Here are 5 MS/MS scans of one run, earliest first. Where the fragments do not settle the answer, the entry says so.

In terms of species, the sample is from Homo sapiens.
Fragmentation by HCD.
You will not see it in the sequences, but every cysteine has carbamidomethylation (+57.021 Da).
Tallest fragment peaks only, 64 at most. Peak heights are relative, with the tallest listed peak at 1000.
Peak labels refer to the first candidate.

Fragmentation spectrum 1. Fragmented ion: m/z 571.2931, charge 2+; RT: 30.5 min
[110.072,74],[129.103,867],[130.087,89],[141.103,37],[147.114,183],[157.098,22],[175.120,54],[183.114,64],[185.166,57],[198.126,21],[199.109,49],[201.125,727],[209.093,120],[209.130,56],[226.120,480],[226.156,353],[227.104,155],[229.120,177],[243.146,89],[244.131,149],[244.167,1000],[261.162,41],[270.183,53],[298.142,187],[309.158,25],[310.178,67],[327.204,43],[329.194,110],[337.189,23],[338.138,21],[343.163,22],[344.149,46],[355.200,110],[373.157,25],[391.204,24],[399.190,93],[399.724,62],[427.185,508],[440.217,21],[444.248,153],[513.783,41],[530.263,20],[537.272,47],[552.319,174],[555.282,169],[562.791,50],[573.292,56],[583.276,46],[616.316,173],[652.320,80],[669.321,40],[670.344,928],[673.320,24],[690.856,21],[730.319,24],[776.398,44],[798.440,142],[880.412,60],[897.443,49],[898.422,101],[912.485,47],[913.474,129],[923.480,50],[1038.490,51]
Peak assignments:
129.10: y(1)-18
130.09: y(1)-17
147.11: y(1)
199.11: internal-PE-28
201.13: a(2)
209.09: internal-PE-18
226.16: y(2)-18
227.10: internal-PE
229.12: b(2)
244.13: internal-N[+0.9840]K
244.17: y(2)
298.14: internal-PEA
344.15: b(3)
355.20: y(3)-18
399.72: y(7)(2+)
427.19: internal-PEAE
444.25: y(4)
513.78: y(9)(2+)
555.28: y(5)-18
573.29: y(5)
670.34: y(6)
798.44: y(7)
880.41: b(8)-18
898.42: b(8)
913.47: y(8)
Leading candidate: DLN[+0.9840]KPEAEPK (near certain, 99%)
Molecular formula: C49H80N12O19; Theoretical neutral mass: 1140.5663 Da; Observed mass: 1140.572 Da

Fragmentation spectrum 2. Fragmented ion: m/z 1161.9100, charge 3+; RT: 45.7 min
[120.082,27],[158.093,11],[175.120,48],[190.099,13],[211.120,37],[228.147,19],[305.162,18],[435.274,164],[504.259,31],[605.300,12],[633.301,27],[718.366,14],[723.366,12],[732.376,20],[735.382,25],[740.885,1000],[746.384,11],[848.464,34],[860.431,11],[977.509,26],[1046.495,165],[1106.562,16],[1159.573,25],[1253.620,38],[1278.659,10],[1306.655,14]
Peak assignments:
120.08: imm. F
158.09: y(1)-17
175.12: y(1)
228.15: internal-RA
305.16: y(2)-17
435.27: y(3)
504.26: internal-ARFE
732.38: y(12)-17(2+)
735.38: y(6)
740.89: y(12)(2+)
848.46: y(7)
977.51: y(8)
1106.56: y(9)
1253.62: y(10)
Leading candidate: EIDSLYEGIDFYTSITRARFEELNADLFR (very likely, 90%)
Molecular formula: C157H235N39O51; Theoretical neutral mass: 3482.6994 Da; Observed mass: 3482.708 Da

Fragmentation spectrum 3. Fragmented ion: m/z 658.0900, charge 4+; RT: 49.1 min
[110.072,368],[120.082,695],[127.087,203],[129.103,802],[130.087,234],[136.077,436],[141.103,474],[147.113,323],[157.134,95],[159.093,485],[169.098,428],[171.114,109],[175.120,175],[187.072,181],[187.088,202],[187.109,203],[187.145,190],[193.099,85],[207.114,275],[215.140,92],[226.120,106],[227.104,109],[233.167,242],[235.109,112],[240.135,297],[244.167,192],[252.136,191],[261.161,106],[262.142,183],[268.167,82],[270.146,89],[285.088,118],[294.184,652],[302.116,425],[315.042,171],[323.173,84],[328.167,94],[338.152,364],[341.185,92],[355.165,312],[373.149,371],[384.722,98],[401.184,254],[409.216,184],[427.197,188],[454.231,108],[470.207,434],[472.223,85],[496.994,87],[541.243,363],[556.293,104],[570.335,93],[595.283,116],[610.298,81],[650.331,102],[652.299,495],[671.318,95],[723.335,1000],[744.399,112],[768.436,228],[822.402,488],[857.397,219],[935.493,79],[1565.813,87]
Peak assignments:
110.07: imm. H
120.08: imm. F
129.10: y(1)-18
130.09: y(1)-17
141.10: a(2)
147.11: y(1)
169.10: b(2)
240.14: b(3)
252.14: internal-PAT-18
270.15: internal-PAT
294.18: y(2)
323.17: b(4)-18
341.19: b(4)
409.22: y(3)
595.28: y(5)
652.30: y(6)
723.34: y(7)
744.40: internal-PEKEFL
822.40: y(8)
935.49: y(9)
1565.81: y(14)
Leading candidate: APATINSASLHPEKEFLVAGGEDFK with an M+1 precursor (likely, 75%); or APATIN[+0.9840]SASLHPEKEFLVAGGEDFK (long shot, 15%)
Observed mass: 2628.331 Da (M+1 peak)

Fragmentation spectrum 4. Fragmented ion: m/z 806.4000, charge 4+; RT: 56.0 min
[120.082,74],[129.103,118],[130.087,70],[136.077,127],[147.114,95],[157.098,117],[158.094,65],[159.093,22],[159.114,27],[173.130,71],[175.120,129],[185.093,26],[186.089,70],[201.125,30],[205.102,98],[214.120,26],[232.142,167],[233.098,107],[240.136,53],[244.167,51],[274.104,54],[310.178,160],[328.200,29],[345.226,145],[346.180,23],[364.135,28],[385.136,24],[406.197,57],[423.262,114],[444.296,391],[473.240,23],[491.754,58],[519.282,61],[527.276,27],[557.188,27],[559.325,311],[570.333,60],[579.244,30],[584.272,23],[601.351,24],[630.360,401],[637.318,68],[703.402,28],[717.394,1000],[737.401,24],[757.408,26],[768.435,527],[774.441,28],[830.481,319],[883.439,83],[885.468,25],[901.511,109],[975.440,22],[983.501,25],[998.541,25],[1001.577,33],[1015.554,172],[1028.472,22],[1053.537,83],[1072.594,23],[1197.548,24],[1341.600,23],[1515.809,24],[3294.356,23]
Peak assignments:
158.09: y(1)-17
173.13: internal-SI-28
175.12: y(1)
186.09: internal-NA
201.13: internal-SI
205.10: internal-TM-28
214.12: internal-VN
232.14: y(2)
233.10: internal-TM
274.10: internal-SAD
328.20: y(3)-17
345.23: y(3)
444.30: y(4)
559.33: y(5)
630.36: y(6)
717.39: y(7)
830.48: y(8)
901.51: y(9)
998.54: y(10)-17
1015.55: y(10)
Leading candidate: PEEDLKRTMM[+15.9949]ACGGSIQTSVNALSADVLGR (toss-up, 50%); or PEEDLKRTM[+15.9949]MACGGSIQTSVNALSADVLGR (long shot, 35%)
Observed mass: 3221.571 Da

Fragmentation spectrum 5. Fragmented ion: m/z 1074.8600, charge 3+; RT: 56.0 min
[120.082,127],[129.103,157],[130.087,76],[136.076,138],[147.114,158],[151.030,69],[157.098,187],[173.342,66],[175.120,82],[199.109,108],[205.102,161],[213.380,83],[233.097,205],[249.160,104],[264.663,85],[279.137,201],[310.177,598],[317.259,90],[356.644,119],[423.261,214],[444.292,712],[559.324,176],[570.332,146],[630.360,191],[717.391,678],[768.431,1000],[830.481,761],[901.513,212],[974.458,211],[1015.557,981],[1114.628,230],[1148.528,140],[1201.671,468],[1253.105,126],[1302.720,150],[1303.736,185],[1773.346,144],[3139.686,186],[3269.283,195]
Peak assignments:
175.12: y(1)
199.11: a(2)
205.10: internal-TM-28
233.10: internal-TM
444.29: y(4)
559.32: y(5)
630.36: y(6)
717.39: y(7)
830.48: y(8)
901.51: y(9)
1015.56: y(10)
1114.63: y(11)
1201.67: y(12)
1302.72: y(13)
Leading candidate: PEEDLKRTMM[+15.9949]ACGGSIQTSVNALSADVLGR (toss-up, 50%); or PEEDLKRTM[+15.9949]MACGGSIQTSVNALSADVLGR (toss-up, 40%)
Observed mass: 3221.558 Da